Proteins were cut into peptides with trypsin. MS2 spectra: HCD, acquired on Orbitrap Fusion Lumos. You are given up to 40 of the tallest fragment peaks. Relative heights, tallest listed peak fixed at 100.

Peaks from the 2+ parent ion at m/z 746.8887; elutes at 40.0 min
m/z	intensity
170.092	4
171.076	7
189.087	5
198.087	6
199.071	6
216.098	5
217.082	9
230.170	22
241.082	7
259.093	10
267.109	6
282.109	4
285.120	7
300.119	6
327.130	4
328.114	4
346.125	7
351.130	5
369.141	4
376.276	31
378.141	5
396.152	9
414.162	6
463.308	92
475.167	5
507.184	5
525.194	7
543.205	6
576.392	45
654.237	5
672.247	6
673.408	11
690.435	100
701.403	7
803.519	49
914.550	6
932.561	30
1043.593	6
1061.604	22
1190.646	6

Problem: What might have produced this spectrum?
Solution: GGTSEEEINLSK[TMT6plex]
Match probability: 0.99
Other candidates: -

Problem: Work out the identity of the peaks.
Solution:
171.076 → int TS-18
189.087 → int TS
198.087 → b3-18
199.071 → int SE-18
216.098 → b3
217.082 → int SE
230.170 → tag ion
241.082 → int EE-18
259.093 → int EE
285.120 → b4-18
328.114 → int SEE-18
346.125 → int SEE
376.276 → y1
414.162 → b5-18
463.308 → y2
475.167 → int SEEE
543.205 → b6-18
576.392 → y3
672.247 → b7-18
673.408 → y4-17
690.435 → y4
803.519 → y5
914.550 → y6-18
932.561 → y6
1043.593 → y7-18
1061.604 → y7
1190.646 → y8

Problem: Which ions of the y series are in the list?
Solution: y1, y2, y3, y4, y5, y6, y7 and y8.

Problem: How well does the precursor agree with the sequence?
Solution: Error +0.6 ppm vs. calculated m/z 746.8883.

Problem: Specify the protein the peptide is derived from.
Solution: Carboxylesterase 1E (Ces1e, Q64176), residues 482 to 493.